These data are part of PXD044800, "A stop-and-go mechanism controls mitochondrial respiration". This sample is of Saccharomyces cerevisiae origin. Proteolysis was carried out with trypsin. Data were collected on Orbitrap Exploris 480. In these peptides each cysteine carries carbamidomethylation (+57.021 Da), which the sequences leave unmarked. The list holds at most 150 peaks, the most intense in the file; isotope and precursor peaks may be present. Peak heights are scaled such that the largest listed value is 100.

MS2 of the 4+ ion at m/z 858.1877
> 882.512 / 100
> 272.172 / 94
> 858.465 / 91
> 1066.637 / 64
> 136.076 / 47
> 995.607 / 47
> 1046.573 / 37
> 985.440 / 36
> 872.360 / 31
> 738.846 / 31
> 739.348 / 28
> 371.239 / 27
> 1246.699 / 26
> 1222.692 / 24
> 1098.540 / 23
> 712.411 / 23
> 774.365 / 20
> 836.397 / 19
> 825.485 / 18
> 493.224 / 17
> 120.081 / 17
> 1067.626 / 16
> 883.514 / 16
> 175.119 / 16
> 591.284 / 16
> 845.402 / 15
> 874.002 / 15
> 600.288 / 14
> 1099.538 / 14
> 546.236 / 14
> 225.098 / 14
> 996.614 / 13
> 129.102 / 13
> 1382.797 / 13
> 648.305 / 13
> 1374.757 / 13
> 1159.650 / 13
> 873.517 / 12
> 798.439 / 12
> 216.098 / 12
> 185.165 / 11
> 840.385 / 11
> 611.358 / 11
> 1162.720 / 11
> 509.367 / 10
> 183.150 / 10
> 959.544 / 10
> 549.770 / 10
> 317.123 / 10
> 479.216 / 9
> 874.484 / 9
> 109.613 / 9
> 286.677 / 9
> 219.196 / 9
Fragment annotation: 136.076 = Y immonium; 175.119 = y1; 216.098 = internal SQ; 225.098 = b2; 272.172 = y2; 371.239 = y3; 493.224 = b9^2+; 549.770 = b10^2+; 591.284 = b11-H2O^2+; 600.288 = b11^2+; 648.305 = b12-H2O^2+; 712.411 = y6; 738.846 = b13^2+; 739.348 = b13^2+ iso1; 774.365 = b14^2+; 825.485 = y7; 836.397 = b16-H2O^2+; 845.402 = b16^2+; 872.360 = b8; 882.512 = y8; 883.514 = y8 iso1; 985.440 = b9; 995.607 = y9; 996.614 = y9 iso1; 1066.637 = y10; 1098.540 = b10; 1099.538 = b10 iso1
Ranked matches: {"SHPM(+15.99)STSQLLTNYAAAVTASCGVALGLNNLVPR": "99%"}
Modifications: oxidation on M4
Formula: C146H241N43O48S2
Calculated monoisotopic mass: 3428.7181 Da
Intensity explained: 64%
From protein: Sideroflexin FSF1 (FSF1, Q12029)
Position in protein: 137-169
Precursor neutral mass: 3428.722 Da